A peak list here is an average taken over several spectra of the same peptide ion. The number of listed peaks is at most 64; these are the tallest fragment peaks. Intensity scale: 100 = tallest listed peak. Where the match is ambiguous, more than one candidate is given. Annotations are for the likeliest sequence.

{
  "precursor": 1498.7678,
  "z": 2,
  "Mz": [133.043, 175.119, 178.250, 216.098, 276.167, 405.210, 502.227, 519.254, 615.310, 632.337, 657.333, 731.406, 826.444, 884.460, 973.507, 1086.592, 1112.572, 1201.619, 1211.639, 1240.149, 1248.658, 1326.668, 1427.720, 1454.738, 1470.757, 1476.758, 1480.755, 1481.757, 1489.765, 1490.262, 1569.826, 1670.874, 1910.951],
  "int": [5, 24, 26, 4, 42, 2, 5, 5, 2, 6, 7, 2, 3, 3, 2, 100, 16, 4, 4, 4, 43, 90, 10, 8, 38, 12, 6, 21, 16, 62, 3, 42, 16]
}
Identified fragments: 175.119 -> y1, 276.167 -> y2, 405.210 -> y3, 519.254 -> y4, 632.337 -> y5, 731.406 -> y6, 973.507 -> y8, 1086.592 -> y9, 1201.619 -> y10, 1569.826 -> y14, 1670.874 -> y15, 1248.658 -> y22 2+, 216.098 -> b2, 657.333 -> b6, 884.460 -> b8, 1112.572 -> b10, 1211.639 -> b11, 1326.668 -> b12, 1427.720 -> b13, 1910.951 -> b18, 502.227 -> y4-NH3, 615.310 -> y5-NH3, 1240.149 -> y22-NH3 2+, 1480.755 -> b14-H2O, 1489.765 -> p-H2O 2+, 1490.262 -> p-NH3 2+
Possible peptides: {"SQLGDRLNVEVDTAPTVDLNQVLNETR": 0.99}
Chemical formula: C125H210N38O47 | Bonds covered: 17 of 26 | Protein: Keratin, type I cuticular Ha4 (KRT34, O76011) | Residues: 203-229

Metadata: Origin (species): Homo sapiens. Fragmented by HCD.